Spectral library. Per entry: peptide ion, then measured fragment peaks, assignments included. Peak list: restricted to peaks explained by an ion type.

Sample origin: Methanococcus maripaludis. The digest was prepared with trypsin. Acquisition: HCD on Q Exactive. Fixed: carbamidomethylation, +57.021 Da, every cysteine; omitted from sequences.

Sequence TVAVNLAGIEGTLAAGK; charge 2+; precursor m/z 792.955
129.103	36 "y(1)-H2O"
143.118	20 "int VA-CO"
171.113	14 "int VA"
173.129	74 "a(2)"
201.124	84 "b(2)"
204.135	18 "y(2)"
228.135	14 "int NL"
272.161	100 "b(3)"
275.172	22 "y(3)"
285.156	26 "int AVN"
343.235	11 "a(4)"
346.209	30 "y(4)"
371.229	11 "b(4)"
398.242	12 "int AVNL"
459.294	13 "y(5)"
468.246	14 "b(5)-NH3"
617.363	30 "y(7)"
746.406	41 "y(8)"
859.490	15 "y(9)"
916.511	93 "y(10)"
987.549	90 "y(11)"
1100.633	24 "y(12)"
1214.677	47 "y(13)"
1313.749	12 "y(14)"
1384.780	13 "y(15)"
Match confidence: very strong, 99%

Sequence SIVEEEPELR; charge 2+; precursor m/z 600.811
86.097	30 "L/I immonium"
102.056	5 "E immonium"
173.129	100 "a(2)"
175.119	25 "y(1)"
201.124	74 "b(2)"
229.119	23 "int VE"
241.082	3 "int EE-H2O"
259.094	3 "int EE"
288.204	13 "y(2)"
300.193	8 "b(3)"
358.161	4 "int VEE"
497.273	5 "y(4)-NH3"
514.300	42 "y(4)"
643.343	19 "y(5)"
754.378	3 "y(6)-H2O"
772.385	38 "y(6)"
883.415	7 "y(7)-H2O"
901.427	45 "y(7)"
1000.496	43 "y(8)"
Match confidence: very strong, 99%

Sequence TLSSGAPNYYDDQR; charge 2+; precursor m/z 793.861
175.120	8 "y(1)"
187.145	60 "a(2)"
212.104	9 "int PN"
214.083	9 "int SSG-H2O"
215.140	22 "b(2)"
232.093	9 "int SSG"
284.161	5 "b(3)-H2O"
302.172	5 "b(3)"
303.132	6 "int SSGA"
303.178	47 "y(2)"
371.194	3 "b(4)-H2O"
375.167	4 "int PNY"
418.206	11 "y(3)"
428.215	4 "b(5)-H2O"
499.252	8 "b(6)-H2O"
533.233	5 "y(4)"
535.732	17 "y(8)^2"
696.296	13 "y(5)"
768.285	4 "int PNYYDD"
859.360	11 "y(6)"
973.403	8 "y(7)"
1053.431	5 "y(8)-NH3"
1070.456	100 "y(8)"
1141.493	8 "y(9)"
1198.515	15 "y(10)"
1285.549	12 "y(11)"
1372.581	30 "y(12)"
Match confidence: very strong, 99%